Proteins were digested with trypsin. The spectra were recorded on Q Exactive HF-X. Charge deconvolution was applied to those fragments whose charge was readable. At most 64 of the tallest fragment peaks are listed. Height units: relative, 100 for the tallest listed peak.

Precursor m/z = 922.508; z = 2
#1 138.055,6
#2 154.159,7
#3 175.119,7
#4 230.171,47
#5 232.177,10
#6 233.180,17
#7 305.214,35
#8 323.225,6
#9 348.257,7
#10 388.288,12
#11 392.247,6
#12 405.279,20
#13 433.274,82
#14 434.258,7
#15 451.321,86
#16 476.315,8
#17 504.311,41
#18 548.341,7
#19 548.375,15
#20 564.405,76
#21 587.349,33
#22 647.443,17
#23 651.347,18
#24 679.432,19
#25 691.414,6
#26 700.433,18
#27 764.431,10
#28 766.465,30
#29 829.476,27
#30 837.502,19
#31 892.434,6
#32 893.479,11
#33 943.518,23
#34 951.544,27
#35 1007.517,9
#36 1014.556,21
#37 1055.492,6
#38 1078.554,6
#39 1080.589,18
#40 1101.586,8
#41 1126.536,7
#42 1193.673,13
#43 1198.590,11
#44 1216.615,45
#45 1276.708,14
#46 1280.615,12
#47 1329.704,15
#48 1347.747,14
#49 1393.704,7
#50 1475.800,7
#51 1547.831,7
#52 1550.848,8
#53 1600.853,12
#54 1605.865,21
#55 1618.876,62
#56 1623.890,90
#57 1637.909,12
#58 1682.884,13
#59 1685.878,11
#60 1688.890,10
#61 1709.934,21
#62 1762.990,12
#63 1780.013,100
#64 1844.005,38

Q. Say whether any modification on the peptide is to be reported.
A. Yes, specifically a TMTpro tag on the N-terminus, oxidation on M3 and a TMTpro tag on K11.

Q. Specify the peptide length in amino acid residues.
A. A total of 11 residues.

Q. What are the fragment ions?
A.
305.21,intact tag
405.28,a1
433.27,b1
451.32,y1
476.32,a2
504.31,b2
564.41,y2
587.35,b3-64
651.35,b3
679.43,y3
700.43,b4-64
764.43,b4
766.47,y4
829.48,b5-64
837.50,y5
893.48,b5
943.52,b6-64
951.54,y6
1007.52,b6
1014.56,b7-64
1078.55,b7
1080.59,y7
1101.59,b8-64
1193.67,y8
1216.62,b9-64
1276.71,y9-64
1280.62,b9
1329.70,b10-64
1347.75,y10-64
1393.70,b10
1844.01,p

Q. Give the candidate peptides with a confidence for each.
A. [+304.2071]-QAM[+15.9949]LENASDIK[+304.2071], 0.99

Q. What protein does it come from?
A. ATP-binding cassette sub-family F member 1 (ABCF1, Q8NE71), residues 295 to 305.